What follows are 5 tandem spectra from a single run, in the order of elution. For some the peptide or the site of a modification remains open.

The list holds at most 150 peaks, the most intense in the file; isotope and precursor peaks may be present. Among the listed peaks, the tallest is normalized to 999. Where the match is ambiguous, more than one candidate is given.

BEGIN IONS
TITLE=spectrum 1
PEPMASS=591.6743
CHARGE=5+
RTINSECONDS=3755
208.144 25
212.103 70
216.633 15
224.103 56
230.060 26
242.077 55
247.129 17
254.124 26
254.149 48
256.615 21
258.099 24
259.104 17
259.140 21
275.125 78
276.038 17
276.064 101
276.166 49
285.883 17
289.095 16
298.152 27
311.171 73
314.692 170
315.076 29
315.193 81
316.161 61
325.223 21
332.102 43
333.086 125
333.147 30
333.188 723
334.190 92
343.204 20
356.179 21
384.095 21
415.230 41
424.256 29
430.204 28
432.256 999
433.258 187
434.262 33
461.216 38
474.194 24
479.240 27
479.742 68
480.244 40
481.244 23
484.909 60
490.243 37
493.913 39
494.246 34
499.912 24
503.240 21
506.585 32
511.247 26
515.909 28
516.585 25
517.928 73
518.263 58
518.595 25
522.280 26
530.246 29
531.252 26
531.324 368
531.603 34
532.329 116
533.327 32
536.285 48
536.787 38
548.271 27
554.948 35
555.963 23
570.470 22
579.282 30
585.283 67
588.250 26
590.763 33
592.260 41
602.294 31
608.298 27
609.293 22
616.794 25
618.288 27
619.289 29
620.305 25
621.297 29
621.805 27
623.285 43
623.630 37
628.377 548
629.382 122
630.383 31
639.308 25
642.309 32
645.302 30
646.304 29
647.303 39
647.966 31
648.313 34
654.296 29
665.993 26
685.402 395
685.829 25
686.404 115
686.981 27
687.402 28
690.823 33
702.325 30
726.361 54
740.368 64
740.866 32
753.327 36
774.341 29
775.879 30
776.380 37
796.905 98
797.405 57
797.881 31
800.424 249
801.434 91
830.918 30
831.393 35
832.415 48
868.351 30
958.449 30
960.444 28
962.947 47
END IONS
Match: C[+57.0215]DSHDDPALGLVSGQC[+57.0215]RC[+57.0215]KEHVVGTR with an M+1 precursor 0.55
Peak labels: y2 = 276.166 | y3 = 333.188 | y4 = 432.256 | y4^2 = 216.633 | y5 = 531.324 | b2 = 276.064 | y2-17 = 259.140 | y3-17 = 316.161 | y4-17 = 415.230 | y3 isotope = 334.190 | y4 isotope = 433.258 | y4 2nd isotope = 434.262 | y5 isotope = 532.329

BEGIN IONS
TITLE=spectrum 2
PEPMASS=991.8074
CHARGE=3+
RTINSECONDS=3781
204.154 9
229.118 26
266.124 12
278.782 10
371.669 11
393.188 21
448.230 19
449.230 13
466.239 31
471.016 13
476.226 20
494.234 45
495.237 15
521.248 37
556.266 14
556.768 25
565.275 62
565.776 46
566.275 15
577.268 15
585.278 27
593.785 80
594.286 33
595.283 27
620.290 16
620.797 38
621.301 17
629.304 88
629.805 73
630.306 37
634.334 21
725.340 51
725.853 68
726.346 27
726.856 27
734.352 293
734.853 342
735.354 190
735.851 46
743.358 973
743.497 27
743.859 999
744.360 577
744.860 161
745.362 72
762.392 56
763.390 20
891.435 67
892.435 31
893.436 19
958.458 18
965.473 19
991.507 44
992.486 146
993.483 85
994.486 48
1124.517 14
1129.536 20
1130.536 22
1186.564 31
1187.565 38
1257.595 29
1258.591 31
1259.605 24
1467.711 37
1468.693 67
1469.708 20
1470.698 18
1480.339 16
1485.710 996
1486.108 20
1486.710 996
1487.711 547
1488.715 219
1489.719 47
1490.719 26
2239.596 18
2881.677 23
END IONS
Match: WVTFPQVDGQWEELSGLDEEQHSVR with an M+2 precursor 0.55
Peak labels: y9^2 = 556.768 | y10^2 = 585.278 | y11-17^2 = 620.290 | y11-17^2 isotope = 620.797 | y11-17^2 2nd isotope = 621.301

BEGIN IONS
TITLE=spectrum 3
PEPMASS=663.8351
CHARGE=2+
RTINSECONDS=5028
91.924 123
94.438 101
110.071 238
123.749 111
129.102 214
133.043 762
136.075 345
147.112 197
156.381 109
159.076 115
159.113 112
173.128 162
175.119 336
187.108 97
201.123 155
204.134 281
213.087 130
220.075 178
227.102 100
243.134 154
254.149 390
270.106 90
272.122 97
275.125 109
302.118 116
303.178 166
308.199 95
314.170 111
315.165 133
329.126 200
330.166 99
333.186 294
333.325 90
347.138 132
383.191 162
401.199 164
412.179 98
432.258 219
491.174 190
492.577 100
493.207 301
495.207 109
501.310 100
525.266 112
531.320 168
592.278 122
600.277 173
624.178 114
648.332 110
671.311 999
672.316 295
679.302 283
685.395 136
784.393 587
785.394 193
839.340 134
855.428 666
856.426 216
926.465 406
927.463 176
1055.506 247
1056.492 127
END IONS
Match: ASLEAAIAD[-18.0106]AEQR 0.65; or ASLEAAIADAE[-18.0106]QR 0.20
These differ only in where the modification sits.
Peak labels, assuming the first: y1 = 175.119 | y2 = 303.178 | y5 = 600.277 | y6 = 671.311 | y7 = 784.393 | y8 = 855.428 | y9 = 926.465 | y10 = 1055.506 | b2 = 159.076 | b4 = 401.199 | b3-18 = 254.149 | b4-18 = 383.191 | b6-18 = 525.266 | int. EAA = 272.122 | int. LEA = 314.170 | int. SLE = 330.166 | y6 isotope = 672.316 | y7 isotope = 785.394 | y8 isotope = 856.426 | y9 isotope = 927.463

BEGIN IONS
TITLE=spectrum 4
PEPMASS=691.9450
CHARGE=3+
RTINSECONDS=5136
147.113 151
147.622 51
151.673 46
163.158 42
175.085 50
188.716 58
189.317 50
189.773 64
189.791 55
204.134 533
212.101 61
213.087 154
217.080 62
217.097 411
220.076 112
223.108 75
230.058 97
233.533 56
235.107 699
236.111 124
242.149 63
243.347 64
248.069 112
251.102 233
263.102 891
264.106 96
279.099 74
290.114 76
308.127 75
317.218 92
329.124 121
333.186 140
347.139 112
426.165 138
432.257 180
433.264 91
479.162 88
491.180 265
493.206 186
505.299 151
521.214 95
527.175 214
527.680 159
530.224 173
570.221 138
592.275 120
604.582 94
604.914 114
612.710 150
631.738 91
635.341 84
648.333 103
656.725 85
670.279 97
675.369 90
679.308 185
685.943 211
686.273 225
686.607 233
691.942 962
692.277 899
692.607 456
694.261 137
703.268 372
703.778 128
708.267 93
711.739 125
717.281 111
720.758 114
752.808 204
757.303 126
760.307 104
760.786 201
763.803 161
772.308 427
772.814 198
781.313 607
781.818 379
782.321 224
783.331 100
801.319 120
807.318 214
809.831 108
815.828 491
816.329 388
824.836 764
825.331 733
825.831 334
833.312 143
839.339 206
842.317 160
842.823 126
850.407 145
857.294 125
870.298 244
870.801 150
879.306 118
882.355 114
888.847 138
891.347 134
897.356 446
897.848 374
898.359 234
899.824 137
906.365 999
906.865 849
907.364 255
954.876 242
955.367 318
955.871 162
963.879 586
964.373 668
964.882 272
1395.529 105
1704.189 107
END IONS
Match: FDYSGVGSSDGNSEESTLGK with a calcium ion in place of two protons (+37.947 Da); the site is not settled 0.90
Peak labels: y1 = 147.113 | y2 = 204.134 | y3 = 317.218 | y5 = 505.299 | y8 = 850.407 | y14^2 = 703.268 | y15^2 = 752.808 | y16^2 = 781.313 | y17^2 = 824.836 | y18^2 = 906.365 | y18^3 = 604.582 | y19^2 = 963.879 | b2 = 263.102 | b3 = 426.165 | b5 = 570.221 | y14-18^2 = 694.261 | y16-18^2 = 772.308 | y17-18^2 = 815.828 | y18-18^2 = 897.356 | y19-18^2 = 954.876 | y19-17^2 = 955.367 | b9-18 = 882.355 | a2 = 235.107 | p-18^3 = 685.943 | p^3 = 691.942 | int. SE = 217.080 | int. YS-28 = 223.108 | int. YS = 251.102 | int. DY = 279.099 | a2 isotope = 236.111 | b2 isotope = 264.106 | y18^3 isotope = 604.914 | p-18^3 isotope = 686.273 | p-18^3 2nd isotope = 686.607 | p^3 isotope = 692.277 | p^3 2nd isotope = 692.607 | y16-18^2 isotope = 772.814 | y16^2 isotope = 781.818 | y16^2 2nd isotope = 782.321 | y17-18^2 isotope = 816.329 | y17^2 isotope = 825.331 | y17^2 2nd isotope = 825.831 | y18^2 isotope = 906.865 | y18^2 2nd isotope = 907.364 | y19-17^2 isotope = 955.871 | y19^2 isotope = 964.373 | y19^2 2nd isotope = 964.882

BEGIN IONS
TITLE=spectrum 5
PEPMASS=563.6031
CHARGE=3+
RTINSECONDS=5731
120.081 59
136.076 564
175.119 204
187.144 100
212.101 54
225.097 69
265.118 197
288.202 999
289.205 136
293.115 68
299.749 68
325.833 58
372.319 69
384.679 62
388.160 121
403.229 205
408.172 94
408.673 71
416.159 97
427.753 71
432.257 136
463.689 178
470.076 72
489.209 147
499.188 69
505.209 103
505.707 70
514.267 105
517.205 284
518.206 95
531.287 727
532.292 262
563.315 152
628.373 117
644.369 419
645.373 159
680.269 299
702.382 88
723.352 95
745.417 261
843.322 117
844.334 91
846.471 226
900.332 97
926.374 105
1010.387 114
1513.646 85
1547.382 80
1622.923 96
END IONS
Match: unknown

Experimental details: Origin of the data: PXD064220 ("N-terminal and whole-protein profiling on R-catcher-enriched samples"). Sample organism: Homo sapiens. Sample details: material: cell line lysate, R-catcher-enriched proteins; treatment: R-catcher pull-down (N-terminal arginylation binder); extract: whole-protein tryptic digest, high-pH RPLC fractionated; fraction: high-pH fraction 02. The proteins had been digested by trypsin. Spectra from Q Exactive, fragmentation method HCD.